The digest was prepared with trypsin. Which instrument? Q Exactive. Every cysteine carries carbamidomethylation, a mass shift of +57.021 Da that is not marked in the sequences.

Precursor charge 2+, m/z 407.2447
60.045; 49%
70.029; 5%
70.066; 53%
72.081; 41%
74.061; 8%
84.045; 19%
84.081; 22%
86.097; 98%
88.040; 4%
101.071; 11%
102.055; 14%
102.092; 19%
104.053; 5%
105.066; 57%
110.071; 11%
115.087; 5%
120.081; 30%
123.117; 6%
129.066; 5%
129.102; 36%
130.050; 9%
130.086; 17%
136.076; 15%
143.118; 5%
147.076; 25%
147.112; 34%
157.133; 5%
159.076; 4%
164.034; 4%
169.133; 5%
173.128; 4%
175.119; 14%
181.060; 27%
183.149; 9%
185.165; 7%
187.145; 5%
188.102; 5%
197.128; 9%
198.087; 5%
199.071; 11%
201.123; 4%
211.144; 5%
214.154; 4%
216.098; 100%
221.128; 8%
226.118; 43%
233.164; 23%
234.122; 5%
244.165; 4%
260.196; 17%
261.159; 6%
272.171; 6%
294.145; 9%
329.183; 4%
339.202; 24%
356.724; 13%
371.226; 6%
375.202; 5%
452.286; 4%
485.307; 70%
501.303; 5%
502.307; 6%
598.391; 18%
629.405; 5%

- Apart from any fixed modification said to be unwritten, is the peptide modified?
  No.

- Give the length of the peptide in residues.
  It contains 7 residues.

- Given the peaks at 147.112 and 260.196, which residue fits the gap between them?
  The difference is 113.084, which corresponds to leucine or isoleucine (L/I), residue mass 113.084.

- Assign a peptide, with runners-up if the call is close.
  SQIPQIK
Estimated confidence: 95%

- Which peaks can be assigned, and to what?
  147.11 y1 +K, 260.20 y2 +I, 485.31 y4 +PQ, 598.39 y5 +I, 216.10 b2 +SQ, 329.18 b3 +I, 129.10 y1-18, 130.09 y1-17, 371.23 y3-17, 198.09 b2-18, 199.07 b2-17, 60.05 a1, 188.10 a2, 183.15 internal IP-28, 211.14 internal IP, 226.12 internal PQ, 339.20 internal QIP, 452.29 internal IPQI, 70.07 Imm-P, 84.05 Imm-Q-17, 84.08 Imm-K-17, 86.10 Imm-L/I, 101.07 Imm-Q